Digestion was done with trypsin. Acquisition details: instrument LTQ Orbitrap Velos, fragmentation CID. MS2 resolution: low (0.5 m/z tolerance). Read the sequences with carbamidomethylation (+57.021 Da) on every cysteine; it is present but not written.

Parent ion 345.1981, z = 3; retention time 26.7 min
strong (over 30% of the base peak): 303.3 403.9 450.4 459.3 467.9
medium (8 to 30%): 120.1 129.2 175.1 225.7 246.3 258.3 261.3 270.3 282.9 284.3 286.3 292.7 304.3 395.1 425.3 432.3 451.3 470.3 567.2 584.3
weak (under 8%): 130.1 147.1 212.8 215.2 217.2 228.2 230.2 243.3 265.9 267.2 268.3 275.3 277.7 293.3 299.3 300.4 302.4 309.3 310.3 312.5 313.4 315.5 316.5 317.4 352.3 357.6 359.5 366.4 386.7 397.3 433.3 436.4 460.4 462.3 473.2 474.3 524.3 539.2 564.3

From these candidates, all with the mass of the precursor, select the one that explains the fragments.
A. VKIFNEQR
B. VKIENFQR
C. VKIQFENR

Candidate B, VKIENFQR. The matched b and y ions number 7 for A, 13 for B and 5 for C.

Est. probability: 0.99
Peak annotations:
F immonium	120.1
y1	175.1
y3++	225.7
b2	228.2
y4++	282.9
b5++	292.7
y2	303.3
y6++	403.9
y3-H2O	432.3
y3	450.4
y3 M+1	451.3
y7++	467.9
b4	470.3
y4	564.3
b5	584.3